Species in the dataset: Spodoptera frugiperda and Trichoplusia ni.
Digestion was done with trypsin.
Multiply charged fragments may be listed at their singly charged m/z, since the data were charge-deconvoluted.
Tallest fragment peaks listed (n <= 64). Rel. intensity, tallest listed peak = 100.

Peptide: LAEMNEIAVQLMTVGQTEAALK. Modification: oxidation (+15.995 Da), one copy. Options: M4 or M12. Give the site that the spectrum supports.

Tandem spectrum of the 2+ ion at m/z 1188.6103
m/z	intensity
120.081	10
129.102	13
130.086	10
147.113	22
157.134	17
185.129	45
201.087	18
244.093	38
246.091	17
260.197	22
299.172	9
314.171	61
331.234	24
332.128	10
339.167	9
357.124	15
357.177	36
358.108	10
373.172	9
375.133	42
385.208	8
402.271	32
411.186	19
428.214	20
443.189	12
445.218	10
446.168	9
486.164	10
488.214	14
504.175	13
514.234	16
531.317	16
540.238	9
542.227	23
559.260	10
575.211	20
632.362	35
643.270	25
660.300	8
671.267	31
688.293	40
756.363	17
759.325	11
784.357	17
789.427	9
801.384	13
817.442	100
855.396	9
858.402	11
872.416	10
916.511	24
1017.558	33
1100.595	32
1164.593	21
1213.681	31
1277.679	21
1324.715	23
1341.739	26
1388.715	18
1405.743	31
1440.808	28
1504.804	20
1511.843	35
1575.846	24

The answer is M12, corresponding to LAEMNEIAVQLM[+15.9949]TVGQTEAALK. M12 accounts for b6 at 688.293, y13 at 1405.743 and y15 at 1575.846, which M4 cannot do.

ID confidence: very high, 99%
Fragment ions: 129.102 -> y1-H2O; 130.086 -> y1-NH3; 147.113 -> y1; 157.134 -> a2; 185.129 -> b2; 201.087 -> internal AE; 244.093 -> internal NE; 246.091 -> internal MN; 260.197 -> y2; 299.172 -> internal AVQ; 314.171 -> b3; 331.234 -> y3; 332.128 -> internal AEM; 339.167 -> internal NEI-H2O; 357.124 -> internal EMN-H2O; 357.177 -> internal NEI; 373.172 -> internal TEAA; 375.133 -> internal EMN; 385.208 -> internal EAAL; 402.271 -> y4; 428.214 -> internal NEIA; 446.168 -> internal AEMN; 504.175 -> internal EMNE; 531.317 -> y5; 542.227 -> b5-NH3; 559.260 -> b5; 632.362 -> y6; 660.300 -> a6; 671.267 -> b6-NH3; 688.293 -> b6; 784.357 -> b7-NH3; 801.384 -> b7; 817.442 -> y8; 855.396 -> b8-NH3; 872.416 -> b8; 916.511 -> y9; 1017.558 -> y10; 1100.595 -> y11-CH4SO; 1164.593 -> y11; 1213.681 -> y12-CH4SO; 1277.679 -> y12; 1341.739 -> y13-CH4SO; 1388.715 -> y13-NH3; 1405.743 -> y13; 1440.808 -> y14-CH4SO; 1504.804 -> y14; 1511.843 -> y15-CH4SO; 1575.846 -> y15